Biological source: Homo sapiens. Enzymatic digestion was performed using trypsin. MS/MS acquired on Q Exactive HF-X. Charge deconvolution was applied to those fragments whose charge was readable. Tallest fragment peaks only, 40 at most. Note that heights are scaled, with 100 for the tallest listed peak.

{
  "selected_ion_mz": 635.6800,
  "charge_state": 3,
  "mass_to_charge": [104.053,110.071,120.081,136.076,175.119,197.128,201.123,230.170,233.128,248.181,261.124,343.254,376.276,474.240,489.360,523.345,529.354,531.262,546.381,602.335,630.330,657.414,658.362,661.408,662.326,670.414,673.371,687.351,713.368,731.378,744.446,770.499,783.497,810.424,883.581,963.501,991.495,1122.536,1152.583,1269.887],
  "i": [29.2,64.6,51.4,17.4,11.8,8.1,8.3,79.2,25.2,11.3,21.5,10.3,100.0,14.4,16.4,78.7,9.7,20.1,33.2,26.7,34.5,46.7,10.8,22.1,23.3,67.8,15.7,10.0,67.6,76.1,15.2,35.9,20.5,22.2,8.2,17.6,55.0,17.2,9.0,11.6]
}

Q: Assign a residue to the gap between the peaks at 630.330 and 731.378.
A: With a residue mass of 101.048, threonine (T) matches the gap of 101.048.

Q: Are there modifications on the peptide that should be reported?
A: Yes, the peptide bears a TMT 6/10/11-plex tag on the N-terminus and a TMT 6/10/11-plex tag on K12.

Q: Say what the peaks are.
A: 376.276 (y1), 523.345 (y2), 670.414 (y3), 783.497 (y4), 474.240 (b2), 531.262 (b3), 630.330 (b4), 731.378 (b5), 991.495 (b7), 1122.536 (b8), 713.368 (b5-18), 810.424 (b6-18), 602.335 (a4), 963.501 (a7), 201.123 (internal VT), 233.128 (internal PY-28), 261.124 (internal PY), 104.053 (imm M), 120.081 (imm F), 136.076 (imm Y), 230.170 (whole tag)

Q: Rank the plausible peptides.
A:
#1 [TMT6plex]-EDGVTPYMIFFK[TMT6plex] (near certain)

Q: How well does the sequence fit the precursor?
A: The theoretical value, m/z 635.6793, yields a relative error of +1.2 ppm.

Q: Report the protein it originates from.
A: Translationally-controlled tumor protein (TPT1, P13693), residues 153 to 164.

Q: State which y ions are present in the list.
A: y1, y2, y3 and y4.

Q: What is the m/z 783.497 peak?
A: The ion y4 gives the peak at m/z 783.497; it corresponds to the last 4 residues (IFFK), charge 1+.